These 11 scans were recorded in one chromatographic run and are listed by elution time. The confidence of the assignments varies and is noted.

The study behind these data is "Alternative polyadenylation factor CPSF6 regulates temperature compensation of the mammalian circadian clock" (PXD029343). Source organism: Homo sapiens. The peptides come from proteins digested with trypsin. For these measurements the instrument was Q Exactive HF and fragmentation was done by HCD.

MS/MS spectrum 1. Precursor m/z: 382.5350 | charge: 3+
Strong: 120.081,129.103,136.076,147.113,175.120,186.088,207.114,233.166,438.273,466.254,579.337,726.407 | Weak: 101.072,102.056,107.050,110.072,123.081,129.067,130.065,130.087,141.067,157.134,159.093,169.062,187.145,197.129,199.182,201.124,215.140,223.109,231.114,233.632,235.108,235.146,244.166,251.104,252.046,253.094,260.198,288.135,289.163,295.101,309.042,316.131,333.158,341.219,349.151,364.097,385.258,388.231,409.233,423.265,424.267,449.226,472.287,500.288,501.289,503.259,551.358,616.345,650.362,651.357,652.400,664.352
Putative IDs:
* AYGQFIGPHR: 0.99
Interpreted peaks: 101.072 is Q immonium; 110.072 is H immonium; 120.081 is F immonium; 136.076 is Y immonium; 175.120 is y1; 186.088 is int. GQ; 207.114 is a2; 233.632 is y4²⁺; 235.108 is b2; 333.158 is int. GQF; 349.151 is int. YGQ; 409.233 is y3; 449.226 is y4-NH3; 466.254 is y4; 579.337 is y5; 726.407 is y6

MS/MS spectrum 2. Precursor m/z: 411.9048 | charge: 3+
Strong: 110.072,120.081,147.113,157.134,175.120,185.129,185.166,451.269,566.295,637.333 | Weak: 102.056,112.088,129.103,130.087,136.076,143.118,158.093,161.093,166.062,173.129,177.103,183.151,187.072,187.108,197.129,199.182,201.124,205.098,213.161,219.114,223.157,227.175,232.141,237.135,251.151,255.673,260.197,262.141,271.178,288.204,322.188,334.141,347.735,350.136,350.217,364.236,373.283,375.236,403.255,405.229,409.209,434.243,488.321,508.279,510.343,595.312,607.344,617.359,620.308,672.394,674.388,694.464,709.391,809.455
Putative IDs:
* GS[Dehydrated]GNLEAIHIIK: 0.25
* GSGNLE[Dehydrated]AIHIIK: 0.15
* other: 0.60
The fragments leave the site open.
Interpreted peaks, assuming the first: 102.056 is E immonium; 110.072 is H immonium; 129.103 is y1-H2O; 130.087 is y1-NH3; 147.113 is y1; 166.062 is b3-H2O; 255.673 is y4²⁺; 260.197 is y2; 347.735 is y6²⁺; 373.283 is y3; 403.255 is y7-H2O²⁺; 510.343 is y4; 694.464 is y6

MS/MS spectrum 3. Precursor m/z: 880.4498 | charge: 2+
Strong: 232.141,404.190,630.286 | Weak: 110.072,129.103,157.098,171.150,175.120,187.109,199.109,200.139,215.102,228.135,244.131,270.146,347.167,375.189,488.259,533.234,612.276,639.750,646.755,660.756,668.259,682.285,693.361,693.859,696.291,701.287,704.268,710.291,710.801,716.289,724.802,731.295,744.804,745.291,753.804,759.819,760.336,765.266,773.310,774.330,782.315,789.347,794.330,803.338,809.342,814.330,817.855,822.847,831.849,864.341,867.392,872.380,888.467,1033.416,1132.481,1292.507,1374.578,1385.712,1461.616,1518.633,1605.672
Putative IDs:
* SSLSPEGTLTVEAPM[Oxidation]PK: 0.35
* other: 0.65
Interpreted peaks: 129.103 is y1-H2O; 270.146 is b3-H2O; 375.189 is b4; 488.259 is y4; 693.361 is y13²⁺; 693.859 is y13²⁺+i; 888.467 is y8; 1385.712 is y13

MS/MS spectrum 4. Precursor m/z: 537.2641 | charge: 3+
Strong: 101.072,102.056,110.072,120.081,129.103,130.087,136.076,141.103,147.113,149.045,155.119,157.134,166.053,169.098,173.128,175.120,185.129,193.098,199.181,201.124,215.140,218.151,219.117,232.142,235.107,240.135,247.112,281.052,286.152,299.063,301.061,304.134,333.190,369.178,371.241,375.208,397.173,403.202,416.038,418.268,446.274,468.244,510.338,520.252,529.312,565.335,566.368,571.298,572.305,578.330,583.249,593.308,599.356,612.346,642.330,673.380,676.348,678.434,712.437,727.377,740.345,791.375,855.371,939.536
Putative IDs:
* M[Oxidation]VGVPAALDM[Dioxidation]MLTGR: 0.45
* M[Oxidation]VGVPAALDMM[Dioxidation]LTGR: 0.45
The fragments leave the site open.
Interpreted peaks, assuming the first: 175.120 is y1; 219.117 is a2; 232.142 is y2; 240.135 is b3-CH4SO; 247.112 is b2; 304.134 is b3; 333.190 is y3; 375.208 is a4; 403.202 is b4; 446.274 is y4; 468.244 is int. PAALD; 520.252 is y9²⁺; 571.298 is b6; 578.330 is b7-CH4SO; 642.330 is b7; 740.345 is y6; 855.371 is y7

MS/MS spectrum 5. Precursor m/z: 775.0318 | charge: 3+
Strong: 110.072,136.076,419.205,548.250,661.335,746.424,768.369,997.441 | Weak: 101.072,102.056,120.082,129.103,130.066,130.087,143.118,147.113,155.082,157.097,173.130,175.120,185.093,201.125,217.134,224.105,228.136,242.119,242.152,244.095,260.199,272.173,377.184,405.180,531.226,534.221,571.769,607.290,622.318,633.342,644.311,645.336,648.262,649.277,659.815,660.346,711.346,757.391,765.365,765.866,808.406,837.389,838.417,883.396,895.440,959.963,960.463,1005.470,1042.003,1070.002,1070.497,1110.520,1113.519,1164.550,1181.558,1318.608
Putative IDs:
* IQAASEAGEGPFSETYTFSTTK at M+1: 0.30
* other: 0.70
Interpreted peaks: 101.072 is Q immonium; 102.056 is E immonium; 120.082 is F immonium; 129.103 is y1-H2O; 130.087 is y1-NH3; 136.076 is Y immonium; 147.113 is y1; 242.152 is b2; 1005.470 is y19²⁺; 1164.550 is y10

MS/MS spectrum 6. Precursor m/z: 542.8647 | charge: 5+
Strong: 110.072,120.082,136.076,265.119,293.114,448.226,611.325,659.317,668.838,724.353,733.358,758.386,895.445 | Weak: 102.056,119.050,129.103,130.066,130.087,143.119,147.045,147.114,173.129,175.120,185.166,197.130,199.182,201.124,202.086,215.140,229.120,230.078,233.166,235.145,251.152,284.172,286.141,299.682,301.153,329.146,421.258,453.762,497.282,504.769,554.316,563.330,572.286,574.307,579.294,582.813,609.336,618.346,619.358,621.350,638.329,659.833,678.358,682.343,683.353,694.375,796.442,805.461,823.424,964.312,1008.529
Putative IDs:
* M[Oxidation]HDYDGNN[Deamidated]LLDGLELSTAITHVHK: 0.50
* M[Oxidation]HDYDGN[Deamidated]NLLDGLELSTAITHVHK: 0.35
* other: 0.15
The fragments leave the site open.
Interpreted peaks, assuming the first: 102.056 is E immonium; 110.072 is H immonium; 129.103 is y1-H2O; 130.087 is y1-NH3; 136.076 is Y immonium; 147.114 is y1; 284.172 is y2; 286.141 is int. LDG; 453.762 is y8²⁺; 497.282 is y9²⁺; 609.336 is y11-H2O²⁺; 618.346 is y11²⁺; 621.350 is y5; 678.358 is y19³⁺; 694.375 is y13-H2O²⁺; 805.461 is y7; 964.312 is b8; 1008.529 is y19-NH3²⁺

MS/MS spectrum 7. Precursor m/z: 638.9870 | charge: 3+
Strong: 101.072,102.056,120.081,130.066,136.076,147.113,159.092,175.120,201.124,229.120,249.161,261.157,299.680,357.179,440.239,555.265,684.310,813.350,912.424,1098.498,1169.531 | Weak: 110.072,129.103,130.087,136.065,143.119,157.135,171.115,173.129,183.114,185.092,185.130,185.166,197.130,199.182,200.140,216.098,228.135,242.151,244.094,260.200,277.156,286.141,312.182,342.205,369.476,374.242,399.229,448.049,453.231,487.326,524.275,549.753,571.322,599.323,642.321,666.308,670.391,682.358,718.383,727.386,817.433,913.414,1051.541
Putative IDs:
* YLQDLLAWVEEN[Deamidated]QHR: 0.98
Interpreted peaks: 101.072 is Q immonium; 102.056 is E immonium; 110.072 is H immonium; 136.076 is Y immonium; 157.135 is int. LA-CO; 159.092 is W immonium; 175.120 is y1; 185.130 is int. LA; 201.124 is int. DL-CO; 216.098 is int. QD-CO; 229.120 is int. DL; 242.151 is int. LQ; 244.094 is int. QD; 249.161 is a2; 277.156 is b2; 312.182 is y2; 342.205 is int. DLL; 357.179 is int. LQD; 440.239 is y3; 549.753 is y8²⁺; 555.265 is y4; 684.310 is y5; 813.350 is y6; 912.424 is y7; 1098.498 is y8; 1169.531 is y9

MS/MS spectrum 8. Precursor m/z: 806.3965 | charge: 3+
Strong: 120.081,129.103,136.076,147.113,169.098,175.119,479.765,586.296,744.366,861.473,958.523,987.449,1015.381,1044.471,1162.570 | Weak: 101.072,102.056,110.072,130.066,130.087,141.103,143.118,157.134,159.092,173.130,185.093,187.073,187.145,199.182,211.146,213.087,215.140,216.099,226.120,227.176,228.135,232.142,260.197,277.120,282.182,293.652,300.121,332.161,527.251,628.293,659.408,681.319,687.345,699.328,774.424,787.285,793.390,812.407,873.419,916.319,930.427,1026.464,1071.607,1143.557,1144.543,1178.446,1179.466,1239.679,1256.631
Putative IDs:
* LLSSAFDEVYPALPSDVQTAIK with an iron(III) ion in place of three protons (+52.911 Da) (unlocalised): 0.90
Interpreted peaks: 101.072 is Q immonium; 102.056 is E immonium; 120.081 is F immonium; 129.103 is y1-H2O; 130.087 is y1-NH3; 136.076 is Y immonium; 141.103 is int. PA-CO; 147.113 is y1; 169.098 is int. PA; 185.093 is int. PS; 199.182 is a2; 211.146 is int. LP; 227.176 is b2; 228.135 is int. VQ; 260.197 is y2; 282.182 is int. PAL; 300.121 is int. PSD; 332.161 is int. YPA; 479.765 is y9²⁺; 628.293 is int. PSDVQT; 659.408 is y6; 787.285 is b7; 861.473 is y8; 916.319 is b8; 958.523 is y9; 1071.607 is y10; 1178.446 is b10

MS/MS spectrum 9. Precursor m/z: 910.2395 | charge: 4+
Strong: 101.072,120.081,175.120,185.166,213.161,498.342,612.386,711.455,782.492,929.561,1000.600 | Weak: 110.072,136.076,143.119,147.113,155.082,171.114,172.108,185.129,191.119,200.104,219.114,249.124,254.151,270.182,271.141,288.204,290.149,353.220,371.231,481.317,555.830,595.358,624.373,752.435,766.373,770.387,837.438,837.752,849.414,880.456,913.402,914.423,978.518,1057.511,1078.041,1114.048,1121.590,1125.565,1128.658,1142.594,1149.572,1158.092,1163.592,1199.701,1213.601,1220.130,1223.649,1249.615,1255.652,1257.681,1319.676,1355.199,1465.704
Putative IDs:
* VIGTLEEVHM[Oxidation]PQN[Deamidated]GINHPGITALAQAFAVNPLLR: 0.90
Interpreted peaks: 101.072 is Q immonium; 110.072 is H immonium; 120.081 is F immonium; 143.119 is int. IG-CO; 155.082 is int. PG; 171.114 is int. IG; 172.108 is int. AQ-CO; 175.120 is y1; 185.129 is int. AL; 185.166 is a2; 191.119 is int. AF-CO; 200.104 is int. AQ; 213.161 is b2; 219.114 is int. AF; 270.182 is b3; 271.141 is int. AQA; 288.204 is y2; 290.149 is int. AFA; 353.220 is b4-H2O; 371.231 is b4; 481.317 is y4-NH3; 498.342 is y4; 595.358 is y5-NH3; 612.386 is y5; 711.455 is y6; 782.492 is y7; 837.438 is b24³⁺; 929.561 is y8; 1000.600 is y9; 1125.565 is b10; 1128.658 is y10; 1142.594 is y32³⁺; 1163.592 is b22²⁺; 1199.701 is y11; 1220.130 is b23²⁺; 1255.652 is b24²⁺; 1319.676 is b25²⁺; 1355.199 is b26²⁺; 1465.704 is b13

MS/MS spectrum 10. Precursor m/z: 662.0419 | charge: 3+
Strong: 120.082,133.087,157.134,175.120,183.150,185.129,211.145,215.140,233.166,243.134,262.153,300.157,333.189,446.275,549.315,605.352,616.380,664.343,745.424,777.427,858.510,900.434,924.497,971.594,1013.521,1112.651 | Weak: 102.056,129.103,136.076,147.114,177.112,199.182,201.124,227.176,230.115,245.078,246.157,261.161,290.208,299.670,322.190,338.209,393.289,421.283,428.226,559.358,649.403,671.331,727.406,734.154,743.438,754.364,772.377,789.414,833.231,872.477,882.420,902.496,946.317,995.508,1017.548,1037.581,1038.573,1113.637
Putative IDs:
* ALEDELTQLILEGLISAR: 0.99
Interpreted peaks: 102.056 is E immonium; 157.134 is a2; 175.120 is y1; 185.129 is b2; 199.182 is int. LI-CO; 201.124 is int. IS; 215.140 is int. LT; 227.176 is int. LI; 230.115 is int. TQ; 243.134 is int. LE; 245.078 is int. ED; 246.157 is y2; 300.157 is int. LEG; 333.189 is y3; 446.275 is y4; 559.358 is y5; 616.380 is y6; 671.331 is b6; 745.424 is y7; 754.364 is b7-H2O; 772.377 is b7; 858.510 is y8; 882.420 is b8-H2O; 900.434 is b8; 971.594 is y9; 995.508 is b9-H2O; 1013.521 is b9

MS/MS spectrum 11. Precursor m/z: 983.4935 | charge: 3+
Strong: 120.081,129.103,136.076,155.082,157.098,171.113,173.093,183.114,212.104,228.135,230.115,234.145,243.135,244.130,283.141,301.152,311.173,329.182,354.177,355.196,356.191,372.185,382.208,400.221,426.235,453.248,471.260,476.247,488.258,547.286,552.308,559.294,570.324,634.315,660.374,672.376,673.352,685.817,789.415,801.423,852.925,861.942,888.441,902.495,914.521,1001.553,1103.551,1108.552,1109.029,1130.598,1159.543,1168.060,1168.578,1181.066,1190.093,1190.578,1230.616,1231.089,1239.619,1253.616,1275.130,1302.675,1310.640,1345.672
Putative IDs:
* VGATAAVYSAAILEYLTAEVLELAGNASK, carrying an iron(III) ion in place of three protons (+52.911 Da) at an undetermined site: 0.90
Interpreted peaks: 129.103 is a2; 136.076 is Y immonium; 155.082 is int. AT-H2O; 157.098 is b2; 171.113 is int. AV; 173.093 is int. AT; 228.135 is b3; 230.115 is y5-NH3²⁺; 234.145 is y2; 243.135 is int. LE; 244.130 is int. ATA; 301.152 is int. GATA; 311.173 is b4-H2O; 329.182 is b4; 382.208 is b5-H2O; 400.221 is b5; 453.248 is b6-H2O; 471.260 is b6; 476.247 is y5; 547.286 is y6; 552.308 is b7-H2O; 570.324 is b7; 660.374 is y7; 789.415 is y8; 902.495 is y9; 1001.553 is y10; 1108.552 is y21²⁺; 1130.598 is y11; 1181.066 is y22-H2O²⁺; 1230.616 is y23-H2O²⁺; 1231.089 is y23-NH3²⁺; 1239.619 is y23²⁺; 1275.130 is y24²⁺; 1302.675 is y13; 1310.640 is y25²⁺